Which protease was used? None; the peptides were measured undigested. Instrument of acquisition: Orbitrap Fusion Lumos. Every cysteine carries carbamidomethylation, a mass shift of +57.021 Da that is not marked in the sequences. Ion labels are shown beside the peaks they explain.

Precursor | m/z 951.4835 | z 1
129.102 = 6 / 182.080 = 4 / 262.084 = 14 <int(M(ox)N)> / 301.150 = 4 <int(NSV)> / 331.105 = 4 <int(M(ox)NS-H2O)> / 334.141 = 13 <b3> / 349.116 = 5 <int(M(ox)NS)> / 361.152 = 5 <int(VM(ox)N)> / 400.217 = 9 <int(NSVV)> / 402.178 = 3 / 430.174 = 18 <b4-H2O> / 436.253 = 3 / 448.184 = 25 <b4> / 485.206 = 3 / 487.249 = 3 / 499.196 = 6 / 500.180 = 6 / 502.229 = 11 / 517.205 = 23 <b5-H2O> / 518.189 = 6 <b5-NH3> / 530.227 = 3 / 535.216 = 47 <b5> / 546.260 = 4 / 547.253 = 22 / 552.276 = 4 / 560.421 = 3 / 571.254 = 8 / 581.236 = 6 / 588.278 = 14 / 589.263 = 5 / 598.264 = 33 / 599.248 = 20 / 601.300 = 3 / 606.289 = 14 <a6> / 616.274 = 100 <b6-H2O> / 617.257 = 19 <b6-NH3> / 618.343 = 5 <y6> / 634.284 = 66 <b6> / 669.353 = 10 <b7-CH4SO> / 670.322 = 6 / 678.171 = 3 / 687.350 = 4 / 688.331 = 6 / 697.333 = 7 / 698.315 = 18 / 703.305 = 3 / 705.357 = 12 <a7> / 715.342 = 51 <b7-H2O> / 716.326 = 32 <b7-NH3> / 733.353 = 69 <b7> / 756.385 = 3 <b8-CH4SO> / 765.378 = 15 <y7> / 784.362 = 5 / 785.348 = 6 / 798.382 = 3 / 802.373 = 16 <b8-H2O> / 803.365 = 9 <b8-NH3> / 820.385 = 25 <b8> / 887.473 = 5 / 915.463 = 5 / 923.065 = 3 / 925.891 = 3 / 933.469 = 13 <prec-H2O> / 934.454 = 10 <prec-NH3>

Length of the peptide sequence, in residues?
Number of residues: 9.

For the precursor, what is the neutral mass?
Evaluating 1 × (m/z − 1.00728) gives 950.476 Da.

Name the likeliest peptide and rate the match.
- SVM(ox)NSVVSL - 0.99

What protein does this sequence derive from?
Eukaryotic translation initiation factor 3 subunit M (EIF3M, Q7L2H7, Homo sapiens), residues 62 to 70.

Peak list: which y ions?
y6 and y7.